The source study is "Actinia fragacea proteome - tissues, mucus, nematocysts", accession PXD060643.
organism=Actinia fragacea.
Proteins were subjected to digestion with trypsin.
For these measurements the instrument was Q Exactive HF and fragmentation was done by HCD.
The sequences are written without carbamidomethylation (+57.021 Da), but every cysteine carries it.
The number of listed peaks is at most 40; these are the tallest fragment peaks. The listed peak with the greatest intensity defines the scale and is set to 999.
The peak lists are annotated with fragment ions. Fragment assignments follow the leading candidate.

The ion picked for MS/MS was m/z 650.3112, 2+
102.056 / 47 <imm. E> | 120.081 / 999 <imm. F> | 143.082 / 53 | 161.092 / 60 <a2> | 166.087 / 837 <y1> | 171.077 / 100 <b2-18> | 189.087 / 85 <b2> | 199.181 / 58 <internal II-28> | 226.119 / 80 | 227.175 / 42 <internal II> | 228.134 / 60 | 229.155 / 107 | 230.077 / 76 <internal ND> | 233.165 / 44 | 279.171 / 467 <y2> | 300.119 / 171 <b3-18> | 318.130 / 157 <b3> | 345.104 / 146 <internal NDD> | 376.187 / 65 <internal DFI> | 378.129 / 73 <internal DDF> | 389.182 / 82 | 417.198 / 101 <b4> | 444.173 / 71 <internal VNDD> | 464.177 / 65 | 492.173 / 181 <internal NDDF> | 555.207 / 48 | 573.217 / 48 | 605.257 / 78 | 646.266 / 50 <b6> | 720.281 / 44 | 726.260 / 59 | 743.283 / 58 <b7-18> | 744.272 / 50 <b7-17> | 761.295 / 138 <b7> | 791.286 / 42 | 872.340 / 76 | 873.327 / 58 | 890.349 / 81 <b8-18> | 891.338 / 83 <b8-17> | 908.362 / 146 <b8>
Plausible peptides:
* STEVNDDFIIF, 99%
Modified residues: none | Molecular formula: C59H86N12O21 | Calculated mass: 1298.6030 Da | Precursor mass error: +3.7 ppm | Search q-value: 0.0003 | Protein match: ZP domain-containing protein-like (LOC116301744, A0A6P8IIX3)